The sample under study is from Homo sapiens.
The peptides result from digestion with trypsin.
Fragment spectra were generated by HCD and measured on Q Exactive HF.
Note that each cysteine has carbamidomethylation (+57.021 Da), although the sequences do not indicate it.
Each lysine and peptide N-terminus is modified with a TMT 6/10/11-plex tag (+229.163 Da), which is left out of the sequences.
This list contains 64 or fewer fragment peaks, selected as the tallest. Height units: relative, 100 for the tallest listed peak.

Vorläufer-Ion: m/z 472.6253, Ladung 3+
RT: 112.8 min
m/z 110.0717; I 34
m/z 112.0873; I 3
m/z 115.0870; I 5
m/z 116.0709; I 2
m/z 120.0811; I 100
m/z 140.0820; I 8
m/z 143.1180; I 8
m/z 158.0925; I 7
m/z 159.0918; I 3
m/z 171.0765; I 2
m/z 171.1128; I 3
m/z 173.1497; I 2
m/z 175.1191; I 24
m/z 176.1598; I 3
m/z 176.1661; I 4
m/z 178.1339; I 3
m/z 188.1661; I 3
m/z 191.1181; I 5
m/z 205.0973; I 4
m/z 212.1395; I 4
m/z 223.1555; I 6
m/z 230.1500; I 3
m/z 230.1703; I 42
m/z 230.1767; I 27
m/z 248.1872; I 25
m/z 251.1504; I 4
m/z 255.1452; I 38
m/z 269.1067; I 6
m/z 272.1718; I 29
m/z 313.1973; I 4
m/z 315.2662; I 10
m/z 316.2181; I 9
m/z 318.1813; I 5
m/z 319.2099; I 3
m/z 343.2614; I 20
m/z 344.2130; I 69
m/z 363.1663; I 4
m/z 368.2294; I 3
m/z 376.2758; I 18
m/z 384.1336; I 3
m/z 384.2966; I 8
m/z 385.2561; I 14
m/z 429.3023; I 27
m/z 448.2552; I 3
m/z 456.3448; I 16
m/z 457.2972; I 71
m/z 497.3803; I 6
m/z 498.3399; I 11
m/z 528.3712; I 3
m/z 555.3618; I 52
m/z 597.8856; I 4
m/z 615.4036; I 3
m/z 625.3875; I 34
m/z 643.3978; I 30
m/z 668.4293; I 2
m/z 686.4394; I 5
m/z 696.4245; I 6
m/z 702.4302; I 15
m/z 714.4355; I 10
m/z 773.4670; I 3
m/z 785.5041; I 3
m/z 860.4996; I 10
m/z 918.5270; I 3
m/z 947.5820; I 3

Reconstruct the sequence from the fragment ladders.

For the precursor at m/z 472.6253 in charge state 3+, the neutral mass is 1414.854 Da.

Start at 19.018 (water plus a proton) and follow the y series from the C-terminus:
y1 175.1191: +156.1013 = R
y2 272.1718: +97.0527 = P
y3 385.2561: +113.0843 = L/I
y4 498.3399: +113.0838 = L/I
y5 555.3618: +57.0219 = G
y6 702.4302: +147.0684 = F
y7 773.4670: +71.0368 = A
y8 860.4996: +87.0326 = S
Last y ion to MH+: 555.36 = a gap, left open

b ions read from the N-terminal end; the starting point is a proton (1.007):
b1 344.2130: +343.2057 = N with the terminal +229.16
b2 457.2972: +113.0842 = L/I
b4 643.3978: +186.1006 = possibly S + V
b5 714.4355: +71.0377 = A
b7 918.5270: +204.0915 = possibly F + G

From b 457.2972, y 860.4996 and the neutral mass: 99.07 = V

The peptide comes out as NIVSAFGIIPR, calculated mass 1414.850 Da. The mass differences alone cannot distinguish L from I.

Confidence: firm
Peak identities: 175.1191 is y1; 272.1718 is y2; 385.2561 is y3; 498.3399 is y4; 555.3618 is y5; 702.4302 is y6; 773.4670 is y7; 860.4996 is y8; 344.2130 is b1; 457.2972 is b2; 643.3978 is b4; 714.4355 is b5; 918.5270 is b7; 158.0925 is y1-NH3; 255.1452 is y2-NH3; 368.2294 is y3-NH3; 625.3875 is b4-H2O; 696.4245 is b5-H2O; 316.2181 is a1; 429.3023 is a2; 528.3712 is a3; 615.4036 is a4; 686.4394 is a5; 143.1180 is int(GI-CO); 171.1128 is int(GI); 205.0973 is int(FG); 318.1813 is int(FGI); 363.1663 is int(SAFG); 112.0873 is Imm-R-NH3; 120.0811 is Imm-F; 230.1703 is cleaved tag